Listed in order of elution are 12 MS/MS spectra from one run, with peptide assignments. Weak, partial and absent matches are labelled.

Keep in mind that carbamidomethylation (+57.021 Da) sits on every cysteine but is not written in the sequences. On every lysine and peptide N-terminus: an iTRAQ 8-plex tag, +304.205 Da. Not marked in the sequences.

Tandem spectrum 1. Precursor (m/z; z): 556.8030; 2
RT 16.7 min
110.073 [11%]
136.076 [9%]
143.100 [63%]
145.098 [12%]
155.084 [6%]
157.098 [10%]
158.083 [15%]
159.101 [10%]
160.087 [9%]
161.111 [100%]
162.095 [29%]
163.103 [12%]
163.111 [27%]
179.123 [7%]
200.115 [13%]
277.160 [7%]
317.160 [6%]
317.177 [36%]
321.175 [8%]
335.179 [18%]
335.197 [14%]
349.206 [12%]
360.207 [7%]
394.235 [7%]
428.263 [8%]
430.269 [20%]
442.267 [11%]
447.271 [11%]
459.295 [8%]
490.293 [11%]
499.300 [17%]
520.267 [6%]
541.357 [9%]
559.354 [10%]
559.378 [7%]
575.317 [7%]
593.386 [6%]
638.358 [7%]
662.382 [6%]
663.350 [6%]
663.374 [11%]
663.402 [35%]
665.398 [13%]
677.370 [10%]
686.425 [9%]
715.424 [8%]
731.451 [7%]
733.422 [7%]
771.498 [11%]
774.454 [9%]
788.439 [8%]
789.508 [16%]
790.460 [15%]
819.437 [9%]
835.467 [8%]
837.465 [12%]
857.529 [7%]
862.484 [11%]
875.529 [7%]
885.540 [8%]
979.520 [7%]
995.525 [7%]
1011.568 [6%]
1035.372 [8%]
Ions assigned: nothing assigned
Top hit: no confident match

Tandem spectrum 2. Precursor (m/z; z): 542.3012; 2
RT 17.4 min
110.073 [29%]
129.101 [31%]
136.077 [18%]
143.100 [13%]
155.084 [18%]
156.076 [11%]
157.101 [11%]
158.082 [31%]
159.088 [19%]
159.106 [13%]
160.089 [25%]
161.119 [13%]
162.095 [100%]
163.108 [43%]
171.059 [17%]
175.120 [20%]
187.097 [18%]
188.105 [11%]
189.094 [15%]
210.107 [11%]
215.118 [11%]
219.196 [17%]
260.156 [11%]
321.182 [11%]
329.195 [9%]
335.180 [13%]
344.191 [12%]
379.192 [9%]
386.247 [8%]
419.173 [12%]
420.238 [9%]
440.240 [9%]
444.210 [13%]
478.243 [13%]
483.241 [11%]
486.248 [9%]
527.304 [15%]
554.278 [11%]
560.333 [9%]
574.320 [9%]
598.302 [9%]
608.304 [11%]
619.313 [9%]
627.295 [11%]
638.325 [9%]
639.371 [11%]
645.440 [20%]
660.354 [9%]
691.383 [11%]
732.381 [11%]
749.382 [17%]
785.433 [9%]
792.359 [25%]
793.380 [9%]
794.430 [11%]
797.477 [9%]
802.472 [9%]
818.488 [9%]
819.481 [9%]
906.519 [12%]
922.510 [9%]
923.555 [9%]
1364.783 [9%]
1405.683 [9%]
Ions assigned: nothing assigned
Top hit: no confident match

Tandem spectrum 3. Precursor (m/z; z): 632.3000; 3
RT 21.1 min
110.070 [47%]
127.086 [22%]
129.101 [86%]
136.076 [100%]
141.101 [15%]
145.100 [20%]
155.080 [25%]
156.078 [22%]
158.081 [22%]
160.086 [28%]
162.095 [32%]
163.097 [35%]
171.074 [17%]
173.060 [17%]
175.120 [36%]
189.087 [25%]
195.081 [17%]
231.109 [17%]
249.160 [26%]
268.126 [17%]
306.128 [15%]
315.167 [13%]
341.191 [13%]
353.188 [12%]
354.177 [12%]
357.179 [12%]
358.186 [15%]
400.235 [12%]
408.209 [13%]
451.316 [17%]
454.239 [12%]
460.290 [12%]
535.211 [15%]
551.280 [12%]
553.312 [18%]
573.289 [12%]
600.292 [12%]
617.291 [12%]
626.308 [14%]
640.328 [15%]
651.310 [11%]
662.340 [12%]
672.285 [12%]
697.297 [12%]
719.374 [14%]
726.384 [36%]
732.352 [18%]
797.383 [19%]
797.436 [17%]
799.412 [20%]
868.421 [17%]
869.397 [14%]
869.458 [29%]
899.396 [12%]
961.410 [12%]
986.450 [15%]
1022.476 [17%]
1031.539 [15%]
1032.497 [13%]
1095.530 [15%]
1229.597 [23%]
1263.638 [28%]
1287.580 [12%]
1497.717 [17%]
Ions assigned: nothing assigned
Top hit: none found

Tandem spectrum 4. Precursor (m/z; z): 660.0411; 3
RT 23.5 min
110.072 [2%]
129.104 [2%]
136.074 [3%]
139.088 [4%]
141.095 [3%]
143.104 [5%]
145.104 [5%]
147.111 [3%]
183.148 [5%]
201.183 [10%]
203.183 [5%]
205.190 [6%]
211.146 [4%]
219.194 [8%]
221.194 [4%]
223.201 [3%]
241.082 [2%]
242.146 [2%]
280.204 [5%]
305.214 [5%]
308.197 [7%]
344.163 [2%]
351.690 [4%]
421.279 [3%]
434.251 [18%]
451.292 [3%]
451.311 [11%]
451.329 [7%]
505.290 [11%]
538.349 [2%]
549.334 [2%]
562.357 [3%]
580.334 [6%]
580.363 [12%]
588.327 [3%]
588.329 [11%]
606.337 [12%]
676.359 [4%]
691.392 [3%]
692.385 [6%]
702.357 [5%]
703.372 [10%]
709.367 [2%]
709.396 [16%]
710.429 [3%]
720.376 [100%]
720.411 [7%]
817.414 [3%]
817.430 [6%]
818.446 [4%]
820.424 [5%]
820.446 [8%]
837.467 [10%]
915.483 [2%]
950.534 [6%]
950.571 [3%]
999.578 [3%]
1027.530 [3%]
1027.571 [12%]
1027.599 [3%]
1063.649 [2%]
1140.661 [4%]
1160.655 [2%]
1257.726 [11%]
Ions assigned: nothing assigned
Top hit: none found

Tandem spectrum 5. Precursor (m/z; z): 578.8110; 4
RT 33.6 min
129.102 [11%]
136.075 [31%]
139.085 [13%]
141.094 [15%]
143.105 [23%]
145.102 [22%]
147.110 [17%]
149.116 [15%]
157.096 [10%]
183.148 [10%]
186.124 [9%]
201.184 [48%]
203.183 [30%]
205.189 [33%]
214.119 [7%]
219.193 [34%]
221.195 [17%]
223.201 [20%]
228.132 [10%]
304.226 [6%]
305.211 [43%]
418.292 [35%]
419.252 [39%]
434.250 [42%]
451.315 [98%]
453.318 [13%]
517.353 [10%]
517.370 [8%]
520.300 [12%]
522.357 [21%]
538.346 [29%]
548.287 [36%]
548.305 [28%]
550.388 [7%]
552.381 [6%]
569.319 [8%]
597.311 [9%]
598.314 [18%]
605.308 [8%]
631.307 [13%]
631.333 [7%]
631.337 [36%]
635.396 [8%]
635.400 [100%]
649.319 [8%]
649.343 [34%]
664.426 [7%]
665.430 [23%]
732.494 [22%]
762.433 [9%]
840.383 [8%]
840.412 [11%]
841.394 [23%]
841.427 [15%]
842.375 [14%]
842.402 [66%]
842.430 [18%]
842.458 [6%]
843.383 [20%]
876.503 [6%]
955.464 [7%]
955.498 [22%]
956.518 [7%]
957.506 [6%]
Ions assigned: nothing assigned
Top hit: unidentified

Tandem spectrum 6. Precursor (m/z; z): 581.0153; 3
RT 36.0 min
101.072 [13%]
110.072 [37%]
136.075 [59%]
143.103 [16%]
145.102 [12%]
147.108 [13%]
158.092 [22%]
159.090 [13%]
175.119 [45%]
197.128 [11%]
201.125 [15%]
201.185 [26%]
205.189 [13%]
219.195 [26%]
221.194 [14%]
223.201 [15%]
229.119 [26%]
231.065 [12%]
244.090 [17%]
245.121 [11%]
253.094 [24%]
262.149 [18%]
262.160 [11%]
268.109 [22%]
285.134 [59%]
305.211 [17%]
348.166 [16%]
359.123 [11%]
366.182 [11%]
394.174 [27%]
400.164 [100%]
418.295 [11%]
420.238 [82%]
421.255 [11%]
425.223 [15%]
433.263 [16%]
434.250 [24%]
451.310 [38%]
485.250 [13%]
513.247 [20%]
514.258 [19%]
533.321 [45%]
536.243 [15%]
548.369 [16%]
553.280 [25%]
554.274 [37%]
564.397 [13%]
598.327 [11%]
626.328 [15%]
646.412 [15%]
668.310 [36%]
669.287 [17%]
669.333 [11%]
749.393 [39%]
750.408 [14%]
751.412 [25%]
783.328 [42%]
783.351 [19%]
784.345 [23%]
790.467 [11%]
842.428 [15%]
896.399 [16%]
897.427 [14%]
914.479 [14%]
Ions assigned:
158.09,y1-NH3
175.12,y1
245.12,y2-NH3
262.15,y2
305.21,tag ion
420.24,b1
533.32,b2
646.41,b3
Top hit: DIIKISNSSR (confidence 45%)

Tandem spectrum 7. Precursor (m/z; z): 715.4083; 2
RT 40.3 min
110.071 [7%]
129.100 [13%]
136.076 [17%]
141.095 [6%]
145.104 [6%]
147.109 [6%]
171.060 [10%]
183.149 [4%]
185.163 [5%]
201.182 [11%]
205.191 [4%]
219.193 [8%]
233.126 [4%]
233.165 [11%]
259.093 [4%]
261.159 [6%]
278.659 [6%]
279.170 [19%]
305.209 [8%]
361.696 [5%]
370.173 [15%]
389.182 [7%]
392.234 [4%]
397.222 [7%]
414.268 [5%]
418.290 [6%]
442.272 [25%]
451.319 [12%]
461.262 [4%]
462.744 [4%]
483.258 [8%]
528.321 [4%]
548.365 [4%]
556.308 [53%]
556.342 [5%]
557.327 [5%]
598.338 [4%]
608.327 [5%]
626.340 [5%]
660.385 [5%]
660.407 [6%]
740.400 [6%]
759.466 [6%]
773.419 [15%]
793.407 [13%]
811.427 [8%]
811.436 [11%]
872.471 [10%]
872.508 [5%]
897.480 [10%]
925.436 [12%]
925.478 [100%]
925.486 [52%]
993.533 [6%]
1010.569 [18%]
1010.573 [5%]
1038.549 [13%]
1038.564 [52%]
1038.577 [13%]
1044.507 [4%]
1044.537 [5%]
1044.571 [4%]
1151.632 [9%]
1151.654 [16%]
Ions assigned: nothing assigned
Top hit: no reliable match

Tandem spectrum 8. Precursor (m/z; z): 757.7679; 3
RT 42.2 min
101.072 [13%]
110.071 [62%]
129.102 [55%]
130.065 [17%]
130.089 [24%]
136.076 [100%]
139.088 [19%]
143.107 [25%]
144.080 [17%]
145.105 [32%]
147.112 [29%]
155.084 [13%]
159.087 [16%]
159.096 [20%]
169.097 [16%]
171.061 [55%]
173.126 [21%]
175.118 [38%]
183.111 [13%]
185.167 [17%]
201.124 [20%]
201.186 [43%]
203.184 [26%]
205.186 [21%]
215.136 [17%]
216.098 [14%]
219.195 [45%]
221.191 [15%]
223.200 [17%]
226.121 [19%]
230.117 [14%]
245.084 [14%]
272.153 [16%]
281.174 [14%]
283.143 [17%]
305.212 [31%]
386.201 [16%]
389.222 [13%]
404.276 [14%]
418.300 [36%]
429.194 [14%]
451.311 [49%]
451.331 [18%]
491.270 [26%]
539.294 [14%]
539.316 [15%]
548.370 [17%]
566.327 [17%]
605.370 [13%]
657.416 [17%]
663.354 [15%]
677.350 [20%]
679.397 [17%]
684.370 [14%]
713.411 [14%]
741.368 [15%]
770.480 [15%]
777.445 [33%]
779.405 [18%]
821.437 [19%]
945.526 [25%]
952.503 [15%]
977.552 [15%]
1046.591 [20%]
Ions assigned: nothing assigned
Top hit: no reliable match

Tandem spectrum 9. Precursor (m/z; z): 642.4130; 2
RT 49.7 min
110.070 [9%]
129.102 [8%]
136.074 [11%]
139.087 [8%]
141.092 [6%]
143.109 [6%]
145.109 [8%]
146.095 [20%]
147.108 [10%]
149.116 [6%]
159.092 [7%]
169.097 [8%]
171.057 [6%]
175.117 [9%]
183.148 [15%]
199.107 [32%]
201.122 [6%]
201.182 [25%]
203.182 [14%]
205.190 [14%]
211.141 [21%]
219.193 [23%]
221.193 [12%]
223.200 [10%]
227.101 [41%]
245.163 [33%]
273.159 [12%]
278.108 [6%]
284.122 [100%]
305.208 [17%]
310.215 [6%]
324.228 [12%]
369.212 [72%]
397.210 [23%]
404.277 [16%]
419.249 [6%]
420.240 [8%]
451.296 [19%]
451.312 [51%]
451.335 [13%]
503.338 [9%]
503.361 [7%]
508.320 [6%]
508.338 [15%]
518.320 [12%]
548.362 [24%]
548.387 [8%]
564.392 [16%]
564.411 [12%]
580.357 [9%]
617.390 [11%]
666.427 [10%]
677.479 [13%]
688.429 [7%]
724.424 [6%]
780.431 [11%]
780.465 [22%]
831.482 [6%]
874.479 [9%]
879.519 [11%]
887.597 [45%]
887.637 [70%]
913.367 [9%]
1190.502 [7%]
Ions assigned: nothing assigned
Top hit: none found

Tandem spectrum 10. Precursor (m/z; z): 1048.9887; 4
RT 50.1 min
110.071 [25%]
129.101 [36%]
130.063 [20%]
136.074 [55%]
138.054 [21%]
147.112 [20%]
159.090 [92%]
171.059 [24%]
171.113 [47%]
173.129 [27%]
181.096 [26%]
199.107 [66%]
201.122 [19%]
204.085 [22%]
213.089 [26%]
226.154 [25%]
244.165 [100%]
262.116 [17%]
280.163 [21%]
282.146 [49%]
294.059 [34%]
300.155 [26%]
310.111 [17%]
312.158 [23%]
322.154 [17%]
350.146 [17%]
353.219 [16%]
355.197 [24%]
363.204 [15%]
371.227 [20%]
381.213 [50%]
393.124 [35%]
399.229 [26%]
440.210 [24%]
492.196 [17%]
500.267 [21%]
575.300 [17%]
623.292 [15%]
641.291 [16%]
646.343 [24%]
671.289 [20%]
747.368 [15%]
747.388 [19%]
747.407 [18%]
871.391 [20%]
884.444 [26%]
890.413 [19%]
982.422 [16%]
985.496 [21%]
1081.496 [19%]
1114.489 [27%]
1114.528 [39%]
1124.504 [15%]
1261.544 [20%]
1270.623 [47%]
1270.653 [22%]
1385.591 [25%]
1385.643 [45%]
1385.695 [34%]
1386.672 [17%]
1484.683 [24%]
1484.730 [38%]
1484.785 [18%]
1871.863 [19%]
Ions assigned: nothing assigned
Top hit: not identified

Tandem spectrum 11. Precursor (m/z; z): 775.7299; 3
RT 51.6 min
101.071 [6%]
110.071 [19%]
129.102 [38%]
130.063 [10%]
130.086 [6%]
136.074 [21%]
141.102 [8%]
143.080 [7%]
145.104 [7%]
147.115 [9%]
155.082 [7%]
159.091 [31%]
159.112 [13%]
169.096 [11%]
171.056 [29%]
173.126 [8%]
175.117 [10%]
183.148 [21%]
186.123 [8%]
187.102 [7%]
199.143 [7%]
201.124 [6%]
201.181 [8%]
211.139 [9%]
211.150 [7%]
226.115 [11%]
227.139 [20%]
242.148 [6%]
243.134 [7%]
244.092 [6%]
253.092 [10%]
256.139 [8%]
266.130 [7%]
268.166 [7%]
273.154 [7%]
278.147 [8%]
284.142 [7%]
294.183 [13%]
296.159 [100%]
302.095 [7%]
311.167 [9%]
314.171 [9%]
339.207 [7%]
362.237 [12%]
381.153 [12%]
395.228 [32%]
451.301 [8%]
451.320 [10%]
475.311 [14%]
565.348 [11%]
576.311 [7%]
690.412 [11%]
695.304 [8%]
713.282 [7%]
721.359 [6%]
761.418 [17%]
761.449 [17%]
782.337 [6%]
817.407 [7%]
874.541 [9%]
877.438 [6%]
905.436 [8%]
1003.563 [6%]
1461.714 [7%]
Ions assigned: nothing assigned
Top hit: no reliable match

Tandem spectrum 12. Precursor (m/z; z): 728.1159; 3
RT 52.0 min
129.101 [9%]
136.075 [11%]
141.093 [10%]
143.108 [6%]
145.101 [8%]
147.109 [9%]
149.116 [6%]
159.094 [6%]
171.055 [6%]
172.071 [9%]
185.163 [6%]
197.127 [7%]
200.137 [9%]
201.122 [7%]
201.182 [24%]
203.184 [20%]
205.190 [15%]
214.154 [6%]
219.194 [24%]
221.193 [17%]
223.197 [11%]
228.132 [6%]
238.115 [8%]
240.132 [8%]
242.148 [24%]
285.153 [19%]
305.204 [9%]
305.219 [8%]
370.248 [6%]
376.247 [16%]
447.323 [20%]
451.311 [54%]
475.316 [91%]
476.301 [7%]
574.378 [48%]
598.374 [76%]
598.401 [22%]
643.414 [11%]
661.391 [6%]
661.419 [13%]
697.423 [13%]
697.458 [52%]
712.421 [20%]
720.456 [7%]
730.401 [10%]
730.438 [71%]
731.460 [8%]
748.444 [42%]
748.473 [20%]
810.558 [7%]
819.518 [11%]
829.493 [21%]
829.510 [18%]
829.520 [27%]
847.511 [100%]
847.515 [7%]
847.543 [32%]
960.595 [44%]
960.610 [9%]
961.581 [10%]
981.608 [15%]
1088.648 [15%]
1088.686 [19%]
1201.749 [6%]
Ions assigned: nothing assigned
Top hit: unknown

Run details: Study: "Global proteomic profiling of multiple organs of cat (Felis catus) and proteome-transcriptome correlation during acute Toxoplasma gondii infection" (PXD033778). The sample analysed here came from Felis catus. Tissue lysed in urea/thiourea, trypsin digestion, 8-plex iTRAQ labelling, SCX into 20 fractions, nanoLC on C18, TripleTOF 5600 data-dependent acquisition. Digestion: trypsin. Instrument for these spectra: TripleTOF 5600.